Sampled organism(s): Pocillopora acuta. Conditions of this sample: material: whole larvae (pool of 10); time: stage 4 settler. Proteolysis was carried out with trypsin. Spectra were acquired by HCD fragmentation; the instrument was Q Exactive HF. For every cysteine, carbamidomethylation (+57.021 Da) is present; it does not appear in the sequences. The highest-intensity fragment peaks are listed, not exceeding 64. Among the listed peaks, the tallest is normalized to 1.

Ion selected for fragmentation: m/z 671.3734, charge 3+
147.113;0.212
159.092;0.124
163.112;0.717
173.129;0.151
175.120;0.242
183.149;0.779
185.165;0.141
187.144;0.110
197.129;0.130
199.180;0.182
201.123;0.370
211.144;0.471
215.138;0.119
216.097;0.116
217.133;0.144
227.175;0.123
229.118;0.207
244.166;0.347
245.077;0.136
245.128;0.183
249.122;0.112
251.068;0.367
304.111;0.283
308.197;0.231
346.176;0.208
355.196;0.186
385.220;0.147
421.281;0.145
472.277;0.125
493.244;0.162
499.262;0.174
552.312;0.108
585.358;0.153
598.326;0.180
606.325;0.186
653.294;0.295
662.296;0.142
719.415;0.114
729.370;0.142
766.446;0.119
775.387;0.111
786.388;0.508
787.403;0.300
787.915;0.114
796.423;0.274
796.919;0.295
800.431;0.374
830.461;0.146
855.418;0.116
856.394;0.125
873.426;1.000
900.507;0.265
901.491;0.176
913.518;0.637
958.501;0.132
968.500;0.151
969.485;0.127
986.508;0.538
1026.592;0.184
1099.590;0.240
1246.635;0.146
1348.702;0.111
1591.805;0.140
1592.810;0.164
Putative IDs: {"LPPLPFTFLLSGMVNHTK": "99%"}
PTMs: none | Calculated mass: 2011.0965 Da | Explained intensity: 60% | Bonds covered: 13 of 17 | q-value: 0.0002 | Precursor neutral mass: 2011.098 Da | Order not shown by the fragments: L1-P2, P5-T7, H16-T17
Fragment matches: 147.113 y1 | 385.220 y3 | 499.262 y4 | 598.326 y5 | 729.370 y6 | 786.388 y7 | 873.426 y8 | 986.508 y9 | 1099.590 y10 | 796.423 y14 2+ | 901.491 y16 2+ | 211.144 b2 | 308.197 b3 | 421.281 b4 | 766.446 b7 | 913.518 b8 | 1026.592 b9 | 855.418 y8-H2O | 856.394 y8-NH3 | 968.500 y9-H2O | 969.485 y9-NH3 | 183.149 a2 | 173.129 int(LS-CO) | 199.180 int(LL-CO) | 201.123 int(LS) | 217.133 int(PF-CO) | 227.175 int(LL) | 245.128 int(PF) | 249.122 int(FT) | 346.176 int(PFT) | 493.244 int(PFTF) | 606.325 int(PFTFL) | 719.415 int(PFTFLL) | 796.919 y14 2+ M+1